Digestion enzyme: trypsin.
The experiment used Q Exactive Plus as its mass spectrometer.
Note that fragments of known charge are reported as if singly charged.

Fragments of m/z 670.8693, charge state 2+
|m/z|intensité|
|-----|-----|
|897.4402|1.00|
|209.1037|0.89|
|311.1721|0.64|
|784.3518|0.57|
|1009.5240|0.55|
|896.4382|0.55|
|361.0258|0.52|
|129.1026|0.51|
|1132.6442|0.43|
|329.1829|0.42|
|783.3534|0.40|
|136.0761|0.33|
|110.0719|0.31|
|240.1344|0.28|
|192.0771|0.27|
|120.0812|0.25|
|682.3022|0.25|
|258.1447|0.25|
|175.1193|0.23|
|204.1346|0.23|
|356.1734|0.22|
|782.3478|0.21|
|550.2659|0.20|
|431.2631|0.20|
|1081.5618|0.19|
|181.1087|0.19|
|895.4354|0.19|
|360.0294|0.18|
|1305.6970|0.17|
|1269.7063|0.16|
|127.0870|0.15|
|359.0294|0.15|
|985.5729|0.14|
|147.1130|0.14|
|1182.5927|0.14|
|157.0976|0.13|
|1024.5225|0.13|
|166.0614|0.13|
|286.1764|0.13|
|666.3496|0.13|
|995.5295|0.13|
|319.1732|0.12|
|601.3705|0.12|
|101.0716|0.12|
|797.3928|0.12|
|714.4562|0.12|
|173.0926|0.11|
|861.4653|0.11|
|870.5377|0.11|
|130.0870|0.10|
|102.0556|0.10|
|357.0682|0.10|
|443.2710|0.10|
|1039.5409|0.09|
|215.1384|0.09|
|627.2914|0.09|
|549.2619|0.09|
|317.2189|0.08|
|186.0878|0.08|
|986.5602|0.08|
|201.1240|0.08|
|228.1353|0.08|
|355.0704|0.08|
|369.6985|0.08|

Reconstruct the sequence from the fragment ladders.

The precursor appears at m/z 670.8693 with charge 2+; its neutral mass is 1339.724 Da.

Series: y; read from: C-terminus; start: water plus a proton (19.018):
y1 147.1130: +128.0952 = K
y2 204.1346: +57.0216 = G
y3 317.2189: +113.0843 = L/I
y4 431.2631: +114.0442 = N
y6 601.3705: +170.1074 = a gap that could be A + V, or G + L/I
y7 714.4562: +113.0857 = L/I
y ion 870.5377: +156.0815 = a gap that could be R, or G + V
y ion 985.5729: +115.0352 = D
y ion 1132.6442: +147.0713 = F
y ion 1269.7063: +137.0621 = H
Final y -> MH+: 71.03 = A

With a proton (1.007) as the starting point, the b ladder from the N-terminus reads:
b2 209.1037: +208.0964 = a gap that could be A + H
b3 356.1734: +147.0697 = F
b ion 627.2914: +271.1180 = a gap that could be D + R
b ion 797.3928: +170.1014 = a gap that could be A + V, or G + L/I
b ion 1024.5225: +227.1297 = a gap that could be A + R, or L/I + N, or Q + V
Subtracting water and the last b ion from MH+: 298.20 = unidentified residues

From b 797.3928, y 601.3705 and the neutral mass: 57.02 = G
From b 797.3928, y 431.2631 and the neutral mass: 113.08 = L/I

Together the steps give AHFD<156.0815>LGLNLGK, with each open stretch written as its mass. L is written for L/I.

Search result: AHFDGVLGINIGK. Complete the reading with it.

GV accounts for the 156.0815 gap (calc. 156.090).
Whole peptide: calculated 1339.725 Da, measured 1339.724.

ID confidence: very strong
Explained peaks:
imm. H: 110.0719
imm. F: 120.0812
y1-H2O: 129.1026
y1-NH3: 130.0870
y1: 147.1130
a2: 181.1087
y2: 204.1346
b2: 209.1037
y3: 317.2189
b3: 356.1734
y4: 431.2631
y6: 601.3705
b6: 627.2914
y7: 714.4562
b8: 797.3928
y9: 870.5377
y10: 985.5729
b10: 1024.5225
y11: 1132.6442
y12: 1269.7063